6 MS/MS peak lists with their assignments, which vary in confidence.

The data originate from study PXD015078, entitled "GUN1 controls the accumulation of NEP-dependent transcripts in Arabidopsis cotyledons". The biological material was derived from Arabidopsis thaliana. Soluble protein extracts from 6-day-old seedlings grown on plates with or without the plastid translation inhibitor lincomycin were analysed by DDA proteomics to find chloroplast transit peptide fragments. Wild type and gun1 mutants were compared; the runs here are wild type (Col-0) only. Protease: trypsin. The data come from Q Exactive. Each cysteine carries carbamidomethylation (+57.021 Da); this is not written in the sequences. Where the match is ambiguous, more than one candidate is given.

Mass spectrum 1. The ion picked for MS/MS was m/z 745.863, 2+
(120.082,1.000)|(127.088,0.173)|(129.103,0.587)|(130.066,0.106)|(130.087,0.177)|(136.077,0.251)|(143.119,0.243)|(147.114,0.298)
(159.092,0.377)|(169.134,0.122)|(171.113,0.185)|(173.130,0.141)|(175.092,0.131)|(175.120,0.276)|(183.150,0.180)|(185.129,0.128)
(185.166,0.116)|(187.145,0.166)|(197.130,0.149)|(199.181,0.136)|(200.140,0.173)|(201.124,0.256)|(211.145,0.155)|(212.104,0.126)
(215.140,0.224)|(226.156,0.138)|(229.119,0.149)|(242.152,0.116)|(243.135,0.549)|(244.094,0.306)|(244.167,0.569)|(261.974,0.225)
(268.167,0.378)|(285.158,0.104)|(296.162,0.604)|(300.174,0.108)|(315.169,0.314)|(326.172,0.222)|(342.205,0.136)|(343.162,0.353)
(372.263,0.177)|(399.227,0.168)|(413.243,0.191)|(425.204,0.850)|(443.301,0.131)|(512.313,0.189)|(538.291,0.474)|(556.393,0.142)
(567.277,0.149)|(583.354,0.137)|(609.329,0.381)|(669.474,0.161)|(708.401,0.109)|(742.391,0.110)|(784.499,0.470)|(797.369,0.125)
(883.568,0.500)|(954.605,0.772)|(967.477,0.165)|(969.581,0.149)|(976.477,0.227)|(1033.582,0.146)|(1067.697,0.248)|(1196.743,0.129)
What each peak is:
120.08 → imm. F
129.10 → y1-H2O
159.09 → imm. W
147.11 → y1
136.08 → imm. Y
130.09 → y1-NH3
175.09 → a2
Candidates:
1) AMWDFAFQALYK [tentative]

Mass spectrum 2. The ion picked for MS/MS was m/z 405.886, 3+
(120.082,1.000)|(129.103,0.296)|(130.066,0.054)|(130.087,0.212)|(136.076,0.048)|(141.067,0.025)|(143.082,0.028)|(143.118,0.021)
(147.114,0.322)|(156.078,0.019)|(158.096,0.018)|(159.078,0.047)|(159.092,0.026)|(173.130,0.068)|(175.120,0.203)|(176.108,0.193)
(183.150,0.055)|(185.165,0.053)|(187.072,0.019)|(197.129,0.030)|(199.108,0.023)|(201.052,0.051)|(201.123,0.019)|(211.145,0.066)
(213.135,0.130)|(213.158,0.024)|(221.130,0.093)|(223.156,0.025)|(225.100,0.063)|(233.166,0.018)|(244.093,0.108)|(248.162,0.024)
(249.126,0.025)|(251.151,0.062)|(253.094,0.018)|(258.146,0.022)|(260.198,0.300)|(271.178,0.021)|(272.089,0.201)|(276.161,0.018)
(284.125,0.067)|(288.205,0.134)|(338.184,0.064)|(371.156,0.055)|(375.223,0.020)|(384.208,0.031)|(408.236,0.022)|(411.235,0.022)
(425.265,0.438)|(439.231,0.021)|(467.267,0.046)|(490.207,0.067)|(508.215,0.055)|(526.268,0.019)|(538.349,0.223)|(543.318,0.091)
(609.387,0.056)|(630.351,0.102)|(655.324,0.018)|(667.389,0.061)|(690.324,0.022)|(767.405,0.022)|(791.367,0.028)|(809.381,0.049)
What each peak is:
120.08 → imm. F
147.11 → y1
260.20 → y2
129.10 → y1-H2O
130.09 → y1-NH3
630.35 → y6
221.13 → a2
543.32 → y5
284.13 → int(PAD)
338.18 → int(SLH)
371.16 → int(SPAD)
384.21 → y7++
249.13 → b2
767.41 → y7
439.23 → int(TSLH)
375.22 → y3
526.27 → b10-H2O++
655.32 → b6-H2O
Candidates:
1) FTSLHSPADIK [confident]
Molecular formula: C55H86N14O17

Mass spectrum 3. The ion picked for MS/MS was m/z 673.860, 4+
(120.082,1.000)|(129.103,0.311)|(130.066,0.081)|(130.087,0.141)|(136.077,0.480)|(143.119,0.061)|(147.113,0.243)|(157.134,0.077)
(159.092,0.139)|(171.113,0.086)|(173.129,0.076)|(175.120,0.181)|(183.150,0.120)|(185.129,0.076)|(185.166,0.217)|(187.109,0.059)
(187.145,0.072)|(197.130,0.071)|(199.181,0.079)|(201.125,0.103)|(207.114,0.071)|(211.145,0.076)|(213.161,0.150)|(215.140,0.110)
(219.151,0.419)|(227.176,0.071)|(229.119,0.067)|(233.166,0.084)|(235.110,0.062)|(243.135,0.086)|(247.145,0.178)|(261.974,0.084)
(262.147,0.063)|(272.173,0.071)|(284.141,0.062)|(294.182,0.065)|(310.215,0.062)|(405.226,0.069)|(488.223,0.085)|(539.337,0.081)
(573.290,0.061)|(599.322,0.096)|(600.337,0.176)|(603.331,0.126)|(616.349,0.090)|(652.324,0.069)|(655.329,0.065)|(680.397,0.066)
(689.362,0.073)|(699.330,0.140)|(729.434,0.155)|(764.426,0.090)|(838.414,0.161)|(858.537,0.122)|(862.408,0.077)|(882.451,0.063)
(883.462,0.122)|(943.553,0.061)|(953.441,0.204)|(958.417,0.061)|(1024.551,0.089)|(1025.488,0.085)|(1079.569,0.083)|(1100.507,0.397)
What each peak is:
120.08 → imm. F
136.08 → imm. Y
129.10 → y1-H2O
147.11 → y1
600.34 → b6
729.43 → y6
130.09 → y1-NH3
159.09 → imm. W
883.46 → b8
599.32 → y5-NH3
616.35 → y5
211.15 → b2-NH3
943.55 → y8
Candidates:
1) KVSGEVPWFGIEQEYTLLQQNVK [fairly confident]
Molecular formula: C124H190N30O37

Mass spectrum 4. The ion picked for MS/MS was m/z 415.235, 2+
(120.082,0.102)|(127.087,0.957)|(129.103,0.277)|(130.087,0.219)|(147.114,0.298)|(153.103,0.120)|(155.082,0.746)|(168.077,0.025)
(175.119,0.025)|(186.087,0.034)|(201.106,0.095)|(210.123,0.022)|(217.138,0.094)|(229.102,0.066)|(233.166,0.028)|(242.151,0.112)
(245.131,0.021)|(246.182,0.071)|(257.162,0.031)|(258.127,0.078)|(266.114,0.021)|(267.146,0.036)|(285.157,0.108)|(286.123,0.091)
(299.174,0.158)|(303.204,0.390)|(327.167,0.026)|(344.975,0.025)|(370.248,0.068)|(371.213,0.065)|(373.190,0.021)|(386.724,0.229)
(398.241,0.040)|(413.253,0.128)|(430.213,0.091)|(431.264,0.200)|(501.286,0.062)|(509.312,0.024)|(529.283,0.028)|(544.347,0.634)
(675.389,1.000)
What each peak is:
675.39 → y6
127.09 → a2
155.08 → b2
544.35 → y5
303.20 → y3
147.11 → y1
129.10 → y1-H2O
386.72 → y7++
130.09 → y1-NH3
431.26 → y4
299.17 → int(LQG)
413.25 → y4-H2O
242.15 → int(LQ)
285.16 → int(QGV)
201.11 → int(PM-CO)
217.14 → int(ML-CO)
286.12 → b3
430.21 → int(MLQG)
258.13 → a3
246.18 → y2
229.10 → int(PM)
398.24 → int(LQGV)
186.09 → int(QG)
373.19 → int(MLQ)
245.13 → int(ML)
Candidates:
1) GPMLQGVK [confident]
Molecular formula: C36H64N10O10S

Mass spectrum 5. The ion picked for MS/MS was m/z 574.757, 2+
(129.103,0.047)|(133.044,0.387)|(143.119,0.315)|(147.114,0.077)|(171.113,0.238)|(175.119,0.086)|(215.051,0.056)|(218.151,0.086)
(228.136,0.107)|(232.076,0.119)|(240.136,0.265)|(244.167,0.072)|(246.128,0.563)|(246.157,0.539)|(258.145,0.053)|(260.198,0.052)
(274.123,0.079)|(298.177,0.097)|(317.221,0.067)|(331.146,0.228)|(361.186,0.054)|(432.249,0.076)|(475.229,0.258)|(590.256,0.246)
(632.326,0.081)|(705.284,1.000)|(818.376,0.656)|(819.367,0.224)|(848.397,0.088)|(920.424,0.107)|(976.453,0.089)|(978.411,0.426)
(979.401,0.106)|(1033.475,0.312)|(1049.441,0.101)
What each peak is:
705.28 → y6
818.38 → y7
246.13 → int(CL-CO)
246.16 → y2
978.41 → y8
133.04 → imm. C(cam)
143.12 → a2
475.23 → y4
590.26 → y5
171.11 → b2
331.15 → b3
232.08 → int(AC)
1049.44 → y9
175.12 → y1
274.12 → int(CL)
361.19 → y3
Candidates:
1) VACLDDNDAR [confident]
Molecular formula: C44H73N15O19S

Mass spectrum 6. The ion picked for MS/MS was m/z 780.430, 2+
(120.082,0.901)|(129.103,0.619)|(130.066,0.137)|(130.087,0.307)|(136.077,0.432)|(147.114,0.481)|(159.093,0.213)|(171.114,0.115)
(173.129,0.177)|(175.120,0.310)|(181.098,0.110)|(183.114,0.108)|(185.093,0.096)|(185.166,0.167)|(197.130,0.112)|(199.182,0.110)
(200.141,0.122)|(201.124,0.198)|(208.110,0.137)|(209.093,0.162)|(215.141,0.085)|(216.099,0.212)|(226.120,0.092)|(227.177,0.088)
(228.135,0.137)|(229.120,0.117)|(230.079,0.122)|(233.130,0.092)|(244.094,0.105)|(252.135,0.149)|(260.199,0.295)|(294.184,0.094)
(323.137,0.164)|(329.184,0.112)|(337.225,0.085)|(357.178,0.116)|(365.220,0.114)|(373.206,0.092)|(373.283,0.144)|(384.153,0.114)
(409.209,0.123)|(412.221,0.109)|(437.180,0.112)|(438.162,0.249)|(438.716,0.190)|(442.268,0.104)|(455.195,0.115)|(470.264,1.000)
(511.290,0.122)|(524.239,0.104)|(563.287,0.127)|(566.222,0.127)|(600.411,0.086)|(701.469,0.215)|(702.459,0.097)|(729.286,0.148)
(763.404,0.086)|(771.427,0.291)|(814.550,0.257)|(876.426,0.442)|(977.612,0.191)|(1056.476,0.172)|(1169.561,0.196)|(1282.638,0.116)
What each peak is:
129.10 → y1-H2O
147.11 → y1
136.08 → imm. Y
130.09 → y1-NH3
260.20 → y2
771.43 → precursor-H2O++
814.55 → y7
438.16 → b4-NH3
701.47 → y6
1169.56 → b10-H2O
977.61 → y8
1056.48 → b9-H2O
323.14 → b3-NH3
209.09 → b2-NH3
729.29 → b6-NH3
373.28 → y3
208.11 → b2-H2O
566.22 → b5-NH3
1282.64 → b11-H2O
455.20 → b4
329.18 → int(LTN)
437.18 → b4-H2O
442.27 → int(LTNL)
226.12 → b2
600.41 → y5
Candidates:
1) QPNDQYLTNLLLK [confident]
Molecular formula: C70H114N18O22